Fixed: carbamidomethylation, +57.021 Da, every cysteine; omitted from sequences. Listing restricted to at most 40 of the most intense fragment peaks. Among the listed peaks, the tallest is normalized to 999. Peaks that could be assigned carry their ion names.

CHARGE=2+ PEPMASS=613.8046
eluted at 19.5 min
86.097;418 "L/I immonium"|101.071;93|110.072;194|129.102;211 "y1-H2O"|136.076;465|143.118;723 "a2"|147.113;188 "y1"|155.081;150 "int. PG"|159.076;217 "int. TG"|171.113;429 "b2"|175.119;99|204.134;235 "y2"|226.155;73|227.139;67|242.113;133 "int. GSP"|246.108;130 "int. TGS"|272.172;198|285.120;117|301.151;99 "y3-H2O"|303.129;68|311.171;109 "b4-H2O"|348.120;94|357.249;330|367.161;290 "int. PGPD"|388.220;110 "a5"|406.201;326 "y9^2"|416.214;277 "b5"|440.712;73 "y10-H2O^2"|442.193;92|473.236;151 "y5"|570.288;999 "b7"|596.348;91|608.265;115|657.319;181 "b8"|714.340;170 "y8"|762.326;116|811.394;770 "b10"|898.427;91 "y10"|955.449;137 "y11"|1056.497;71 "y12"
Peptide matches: {"GLTGSPGSPGPDGK": "99%"}
Modified residues: none
Monoisotopic mass: 1225.5939 Da
Precursor mass error: +0.6 ppm
Share of listed intensity explained: 75%
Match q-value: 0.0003

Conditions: The material is from Canis lupus familiaris. Conditions of this sample: strain: adipose-derived mesenchymal stem cells; material: secretome (conditioned culture medium); health: healthy donor; medium: serum-free DMEM low glucose, 48 h; extract: TCA/deoxycholate protein precipitation, trypsin digest. Cleavage enzyme: trypsin. MS used: Q Exactive Plus.